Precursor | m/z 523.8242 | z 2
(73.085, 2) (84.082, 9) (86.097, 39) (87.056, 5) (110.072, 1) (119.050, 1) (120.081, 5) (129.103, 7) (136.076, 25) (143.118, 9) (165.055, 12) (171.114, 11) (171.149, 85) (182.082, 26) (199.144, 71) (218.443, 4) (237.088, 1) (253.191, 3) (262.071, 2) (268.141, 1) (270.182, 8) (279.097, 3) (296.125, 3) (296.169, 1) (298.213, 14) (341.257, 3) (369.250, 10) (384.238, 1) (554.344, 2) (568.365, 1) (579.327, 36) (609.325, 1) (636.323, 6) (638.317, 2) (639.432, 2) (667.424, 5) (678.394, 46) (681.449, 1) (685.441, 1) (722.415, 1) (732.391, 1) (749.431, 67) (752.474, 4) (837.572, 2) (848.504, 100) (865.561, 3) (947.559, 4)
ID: VVVAVGRALY (firm)
Modified residues: none; Formula: C49H83N13O12; Calculated monoisotopic mass: 1045.6284 Da; Matched intensity: 87%; Backbone bonds with an ion: 8 of 9; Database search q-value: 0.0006; Source protein: DNA damage-binding protein 1 (DDB1, Q16531); Organism: Homo sapiens; Observed mass: 1045.634 Da; Residues the ladder does not order: G6-R7
Assignments: y8 (848.504); a2 (171.149); b2 (199.144); y7 (749.431); y6 (678.394); immonium L/I (86.097); y5 (579.327); y1 (182.082); immonium Y (136.076); b3 (298.213); internal VA (171.114); b4 (369.250); internal VA-CO (143.118); internal VVA (270.182); y9 (947.559); b8 (752.474); b9 (865.561); a4 (341.257); a9 (837.572); internal AVGR (384.238); b7 (681.449)

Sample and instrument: Material from Homo sapiens was analysed. Experimental condition: extract: MHC class I immunoprecipitated peptides. Undigested sample; no protease applied. The mass spectrometer used for acquisition was orbitrap.